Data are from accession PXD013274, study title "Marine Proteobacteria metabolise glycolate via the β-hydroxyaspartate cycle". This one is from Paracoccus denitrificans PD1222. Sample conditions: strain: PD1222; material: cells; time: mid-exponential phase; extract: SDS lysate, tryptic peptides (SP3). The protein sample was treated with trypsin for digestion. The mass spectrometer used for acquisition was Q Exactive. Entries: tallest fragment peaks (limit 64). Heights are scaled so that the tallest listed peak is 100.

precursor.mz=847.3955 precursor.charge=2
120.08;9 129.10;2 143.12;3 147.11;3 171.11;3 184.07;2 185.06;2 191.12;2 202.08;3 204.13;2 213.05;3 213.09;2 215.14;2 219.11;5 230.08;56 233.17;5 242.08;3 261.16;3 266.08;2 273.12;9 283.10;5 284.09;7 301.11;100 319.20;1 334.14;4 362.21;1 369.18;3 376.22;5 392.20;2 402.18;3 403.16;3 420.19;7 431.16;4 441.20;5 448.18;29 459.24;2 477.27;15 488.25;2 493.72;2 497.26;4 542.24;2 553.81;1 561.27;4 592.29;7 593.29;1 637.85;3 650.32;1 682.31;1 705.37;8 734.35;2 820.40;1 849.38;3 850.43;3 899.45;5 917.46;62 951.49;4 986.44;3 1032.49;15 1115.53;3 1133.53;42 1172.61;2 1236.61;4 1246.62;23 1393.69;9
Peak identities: 147.11 = y1; 319.20 = y3; 376.22 = y4; 477.27 = y5; 592.29 = y6; 705.37 = y7; 820.40 = y8; 917.46 = y9; 459.24 = y9^2; 1032.49 = y10; 1133.53 = y11; 1246.62 = y12; 1393.69 = y13; 230.08 = b2; 301.11 = b3; 448.18 = b4; 561.27 = b5; 129.10 = y1-18; 899.45 = y9-18; 1115.53 = y11-18; 213.05 = b2-17; 283.10 = b3-18; 284.09 = b3-17; 431.16 = b4-17; 202.08 = a2; 273.12 = a3; 420.19 = a4; 191.12 = int AF-28; 213.09 = int DP; 215.14 = int IT; 219.11 = int AF; 233.17 = int FI-28; 261.16 = int FI; 334.14 = int DAF; 362.21 = int FIT; 441.20 = int DPDL; 542.24 = int PDLDT; 120.08 = F immonium
Ranking:
1. NDAFITDPDLDTGTAK, probability 0.90
Molecular formula: C72H112N18O29
Theoretical neutral mass: 1692.7843 Da
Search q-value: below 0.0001
Measured neutral mass: 1692.776 Da
Order taken from the database: N1-D2, T14-A15